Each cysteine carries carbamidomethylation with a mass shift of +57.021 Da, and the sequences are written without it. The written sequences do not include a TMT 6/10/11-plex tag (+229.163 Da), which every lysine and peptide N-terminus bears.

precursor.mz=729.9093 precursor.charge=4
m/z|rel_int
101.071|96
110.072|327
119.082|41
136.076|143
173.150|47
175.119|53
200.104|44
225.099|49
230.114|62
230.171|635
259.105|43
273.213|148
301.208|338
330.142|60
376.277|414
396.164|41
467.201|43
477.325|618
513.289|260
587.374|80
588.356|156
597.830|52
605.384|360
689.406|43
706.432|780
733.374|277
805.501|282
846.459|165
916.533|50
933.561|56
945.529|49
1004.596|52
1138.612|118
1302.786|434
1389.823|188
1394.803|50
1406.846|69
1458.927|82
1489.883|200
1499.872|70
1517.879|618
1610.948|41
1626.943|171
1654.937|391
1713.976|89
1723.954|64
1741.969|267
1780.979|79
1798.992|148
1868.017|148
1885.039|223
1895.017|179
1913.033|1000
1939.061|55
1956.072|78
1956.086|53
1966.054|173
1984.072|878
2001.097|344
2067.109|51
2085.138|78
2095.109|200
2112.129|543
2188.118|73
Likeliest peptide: APDGYIVKSQHSGNAQVTQTK, firm, 99%
Modifications: only the fixed ones
Elemental formula: C119[13C]12H213N32[15N]3O39
Mass error: +0.3 ppm
Matched intensity: 89%
Bonds covered: 18 of 20
Protein: ATP-dependent RNA helicase DDX1 (DDX1, Q92499)
Protein's organism: Homo sapiens
Precursor neutral mass: 2915.608 Da
Order not shown by the fragments: P2-D3, G4-Y5
Fragment annotation: b14 1913.033; b15 1984.072; y4 706.432; whole tag 230.171; y2 477.325; b10 1517.879; b16 2112.129; b8 1302.786; y1 376.277; b11 1654.937; y3 605.384; b1 301.208; imm H 110.072; y5 805.501; b5 733.374; b12 1741.969; b3 513.289; a14 1885.039; a10 1489.883; b16-NH3 2095.109; b9 1389.823; b14-H2O 1895.017; b15-H2O 1966.054; a11 1626.943; b6 846.459; y3-NH3 588.356; a1 273.213; b13 1798.992; imm Y 136.076; imm Q 101.071; a12 1713.976; y3-H2O 587.374; b13-H2O 1780.979; a15 1956.072; b10-H2O 1499.872; b12-H2O 1723.954; internal TQ 230.114; internal SGNA 330.142; y6 933.561; y7 1004.596; y6-NH3 916.533; b7 945.529; internal HS 225.099; internal AQ 200.104; y4-NH3 689.406; internal SGN 259.105; internal HSGN 396.164

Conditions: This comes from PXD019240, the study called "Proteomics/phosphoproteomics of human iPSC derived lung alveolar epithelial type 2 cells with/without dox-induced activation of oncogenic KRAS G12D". The biological source of the sample is Homo sapiens. Sample conditions: strain: iPSC line with NKX2-1 GFP and SFTPC tdTomato reporters; material: iPSC-derived alveolar epithelial type 2 cells; genotype: doxycycline-inducible KRAS G12D in AAVS1; extract: whole proteome; tmt mix: doxycycline vs vehicle. enzyme=trypsin. Spectra from Q Exactive HF-X. Fragment m/z values are singly charged equivalents where a charge could be assigned, and as recorded otherwise.